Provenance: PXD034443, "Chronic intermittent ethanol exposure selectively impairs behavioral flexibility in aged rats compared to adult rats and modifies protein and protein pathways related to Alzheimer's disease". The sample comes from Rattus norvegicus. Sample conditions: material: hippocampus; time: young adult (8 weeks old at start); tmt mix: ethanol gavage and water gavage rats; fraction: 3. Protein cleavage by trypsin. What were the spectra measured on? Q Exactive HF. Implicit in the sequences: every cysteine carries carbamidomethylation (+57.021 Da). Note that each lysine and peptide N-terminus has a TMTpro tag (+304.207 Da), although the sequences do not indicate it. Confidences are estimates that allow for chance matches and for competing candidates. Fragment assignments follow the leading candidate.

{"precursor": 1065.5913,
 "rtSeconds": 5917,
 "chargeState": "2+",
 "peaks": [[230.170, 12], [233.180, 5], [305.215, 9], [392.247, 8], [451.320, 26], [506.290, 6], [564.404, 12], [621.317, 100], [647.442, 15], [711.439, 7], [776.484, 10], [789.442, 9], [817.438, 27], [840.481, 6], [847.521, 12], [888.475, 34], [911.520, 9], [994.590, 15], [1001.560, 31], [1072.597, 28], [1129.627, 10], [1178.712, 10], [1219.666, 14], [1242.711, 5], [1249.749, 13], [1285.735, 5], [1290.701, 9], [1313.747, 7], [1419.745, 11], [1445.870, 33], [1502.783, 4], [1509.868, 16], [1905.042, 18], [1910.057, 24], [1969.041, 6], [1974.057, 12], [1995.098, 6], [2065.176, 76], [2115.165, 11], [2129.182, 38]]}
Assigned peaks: 451.320 = y1 +K, 564.404 = y2 +L, 711.439 = y3 +M[Oxidation], 840.481 = y4 +E, 911.520 = y5 +A, 1129.627 = y7 +AF, 1242.711 = y8 +L, 1313.747 = y9 +A, 1509.868 = y11 +PV, 392.247 = b1 +S, 506.290 = b2 +N, 621.317 = b3 +D, 817.438 = b5 +PV, 888.475 = b6 +A, 1001.560 = b7 +L, 1072.597 = b8 +A, 1219.666 = b9 +F, 1290.701 = b10 +A, 1419.745 = b11 +E, 647.442 = y3-CH4SO, 776.484 = y4-CH4SO, 847.521 = y5-CH4SO, 994.590 = y6-CH4SO, 1178.712 = y8-CH4SO, 1249.749 = y9-CH4SO, 1445.870 = y11-CH4SO, 1502.783 = b12-CH4SO, 789.442 = a5, 305.215 = cleaved tag
Possible sequences: {"SNDPVALAFAEM[Oxidation]LK": "99%"}
Modifications: oxidation on M12
Elemental formula: C83[13C]14H158N18[15N]4O28S
Monoisotopic mass: 2129.1688 Da
Matched intensity: 70%
Cleavages seen: 12 of 13
Stretches of unproven order: P4-V5